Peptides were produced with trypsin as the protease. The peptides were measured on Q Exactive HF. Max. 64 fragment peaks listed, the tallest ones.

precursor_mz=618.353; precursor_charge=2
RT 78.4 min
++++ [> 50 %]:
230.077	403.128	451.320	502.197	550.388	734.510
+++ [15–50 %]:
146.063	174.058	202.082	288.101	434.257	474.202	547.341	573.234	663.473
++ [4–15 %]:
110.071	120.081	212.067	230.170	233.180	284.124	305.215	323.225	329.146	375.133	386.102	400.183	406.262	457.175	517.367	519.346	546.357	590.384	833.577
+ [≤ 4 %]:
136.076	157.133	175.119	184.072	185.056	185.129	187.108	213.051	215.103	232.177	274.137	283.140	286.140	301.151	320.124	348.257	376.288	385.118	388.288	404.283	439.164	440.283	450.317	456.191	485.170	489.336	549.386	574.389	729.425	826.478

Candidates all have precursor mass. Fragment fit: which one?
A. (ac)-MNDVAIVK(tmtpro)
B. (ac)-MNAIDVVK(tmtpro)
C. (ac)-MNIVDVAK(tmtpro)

Option A: (ac)-MNDVAIVK(tmtpro). Count of matched b and y ions: 10 for A, 4 for B and 3 for C.

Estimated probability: 99%
Fragment assignments: {"b(3)": 403.13, "y(2)": 550.39, "y(1)": 451.32, "internal ND": 230.08, "y(4)": 734.51, "b(4)": 502.20, "y(3)": 663.47, "b(1)": 174.06, "b(5)": 573.23, "b(2)": 288.10, "a(4)": 474.20, "a(1)": 146.06, "internal ND-CO": 202.08, "internal NDV": 329.15, "whole tag": 305.22, "a(3)": 375.13, "b(3)-NH3": 386.10, "y(5)": 833.58, "internal NDVA": 400.18, "b(4)-NH3": 485.17, "b(3)-H2O": 385.12, "internal DVA": 286.14, "internal DV-CO": 187.11, "internal AI-CO": 157.13, "internal DV": 215.10, "internal AI": 185.13}